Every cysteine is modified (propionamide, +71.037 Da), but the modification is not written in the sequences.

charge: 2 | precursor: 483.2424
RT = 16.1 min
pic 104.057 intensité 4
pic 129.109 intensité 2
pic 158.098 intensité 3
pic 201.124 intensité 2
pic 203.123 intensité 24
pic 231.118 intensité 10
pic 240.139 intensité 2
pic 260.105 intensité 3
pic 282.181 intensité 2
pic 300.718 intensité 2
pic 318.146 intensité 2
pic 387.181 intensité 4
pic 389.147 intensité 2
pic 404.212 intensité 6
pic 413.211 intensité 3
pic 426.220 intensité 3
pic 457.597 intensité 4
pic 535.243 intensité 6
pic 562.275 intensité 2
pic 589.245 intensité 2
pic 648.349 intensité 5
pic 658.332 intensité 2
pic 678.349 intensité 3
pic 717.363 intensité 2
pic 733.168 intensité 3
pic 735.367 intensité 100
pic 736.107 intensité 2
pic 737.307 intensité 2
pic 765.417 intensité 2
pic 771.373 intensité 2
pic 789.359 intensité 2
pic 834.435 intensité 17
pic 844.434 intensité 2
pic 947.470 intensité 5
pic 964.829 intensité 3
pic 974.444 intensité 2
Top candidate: MVSLMQEK
Match confidence: 0.95
Lower-ranked matches: none
Elemental formula: C40H72N10O13S2
Mass error: -2.0 ppm
Bonds covered: 4 of 7
Neutral mass: 964.470 Da
Order not shown by the fragments: L4-M5, Q6-K8
Identified fragments: y6 735.367; a2 203.123; y7 834.435; b2 231.118; y3 404.212; y5 648.349; y3-17 387.181; internal-MQ 260.105; internal-SL 201.124; b3 318.146; internal-MQE 389.147; b5 562.275; y6-18 717.363

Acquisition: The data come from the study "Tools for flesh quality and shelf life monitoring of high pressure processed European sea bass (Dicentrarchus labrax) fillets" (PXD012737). Species sampled: Dicentrarchus labrax. Sample conditions: run type: pooled QC. The proteins were cleaved with trypsin. The mass spectrometer was TripleTOF 5600.